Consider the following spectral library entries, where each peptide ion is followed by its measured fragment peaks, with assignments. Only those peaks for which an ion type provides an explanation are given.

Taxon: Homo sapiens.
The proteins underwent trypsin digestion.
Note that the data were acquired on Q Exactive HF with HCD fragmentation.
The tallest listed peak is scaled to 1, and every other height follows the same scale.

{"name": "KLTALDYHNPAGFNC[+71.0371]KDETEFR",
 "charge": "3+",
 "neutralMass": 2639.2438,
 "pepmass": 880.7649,
 "mz": [1584.714, 1416.620, 1212.534, 1200.053, 1149.527, 1098.501, 1057.468, 1056.545, 999.942, 942.507, 924.445, 875.086, 850.380, 849.878, 796.348, 792.857, 681.319, 680.304, 528.781, 322.187],
 "intensity": [1.00, 0.57, 0.45, 0.78, 0.41, 0.32, 0.65, 0.49, 0.37, 0.31, 0.32, 0.71, 0.54, 0.43, 0.49, 0.86, 0.53, 0.30, 0.40, 0.63],
 "annotation": ["y13", "y11", "y9", "y20(2+)", "y19(2+)", "y8", "y17(2+)", "b9", "y16(2+)", "b8", "y7", "prec-NH3(3+)", "y14(2+) M+1", "y14(2+)", "y6", "y13(2+)", "y5", "y10(2+)", "b9(2+)", "y2"]}
Conf.: probable

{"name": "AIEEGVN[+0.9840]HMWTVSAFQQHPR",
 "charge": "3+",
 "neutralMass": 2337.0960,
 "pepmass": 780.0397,
 "mz": [1356.686, 1170.607, 1077.998, 1077.500, 1069.547, 1068.487, 970.486, 948.454, 883.458, 812.418, 665.353, 537.288, 272.172, 185.129, 175.120],
 "intensity": [0.42, 0.36, 0.57, 0.35, 0.49, 0.22, 1.00, 0.24, 0.35, 0.45, 0.29, 0.29, 0.59, 0.42, 0.37],
 "annotation": ["y11", "y10", "y18(2+) M+1", "y18(2+)", "y9", "y18-H2O(2+)", "y8", "y16(2+)", "y7", "y6", "y5", "y4", "y2", "b2", "y1"]}
Conf.: probable